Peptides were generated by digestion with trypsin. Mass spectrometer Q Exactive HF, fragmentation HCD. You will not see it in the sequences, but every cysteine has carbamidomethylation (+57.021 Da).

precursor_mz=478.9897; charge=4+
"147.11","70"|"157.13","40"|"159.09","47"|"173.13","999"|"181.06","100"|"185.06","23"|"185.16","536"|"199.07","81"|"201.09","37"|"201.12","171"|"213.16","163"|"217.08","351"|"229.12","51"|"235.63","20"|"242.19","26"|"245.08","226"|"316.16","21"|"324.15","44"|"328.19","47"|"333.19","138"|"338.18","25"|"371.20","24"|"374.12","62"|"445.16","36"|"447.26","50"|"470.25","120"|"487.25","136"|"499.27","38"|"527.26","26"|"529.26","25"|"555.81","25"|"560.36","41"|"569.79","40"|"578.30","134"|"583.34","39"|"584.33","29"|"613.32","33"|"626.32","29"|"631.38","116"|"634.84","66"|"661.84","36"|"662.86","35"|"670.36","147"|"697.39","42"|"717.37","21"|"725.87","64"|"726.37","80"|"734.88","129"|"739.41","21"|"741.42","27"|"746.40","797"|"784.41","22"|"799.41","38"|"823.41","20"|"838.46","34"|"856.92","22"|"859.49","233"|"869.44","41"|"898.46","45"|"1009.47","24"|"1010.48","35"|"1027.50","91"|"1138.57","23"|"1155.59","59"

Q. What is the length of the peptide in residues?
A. Peptide length = 16 residues.

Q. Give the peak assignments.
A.
y1 147.11
y2 333.19
y3 470.25
y3++ 235.63
y4 583.34
y5 670.36
y6 784.41
y7 898.46
y8 1027.50
y9 1155.59
y9++ 578.30
y10++ 634.84
y12++ 734.88
y13++ 799.41
y14++ 856.92
b2 201.12
y2-NH3 316.16
y8-H2O 1009.47
y8-NH3 1010.48
y9-NH3 1138.57
y9-NH3++ 569.79
y10-NH3++ 626.32
y11-NH3++ 661.84
y12-H2O++ 725.87
y12-NH3++ 726.37
a2 173.13
int EA 201.09
int DE-CO 217.08
int LD 229.12
int IK 242.19
int DE 245.08
int HW 324.15
int SIH 338.18
int DEE 374.12
int DEEA 445.16
imm. W 159.09

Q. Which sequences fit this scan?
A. {"SLDEEAIKENNSIHWK": 0.99}
Likely interfering peptide: LVDIKGDPIPNEK/3 at m/z 479.93, with b2 213.16, b3 328.19, y4 487.25, y6 697.39, b7 741.42, b8 838.46, y8 869.44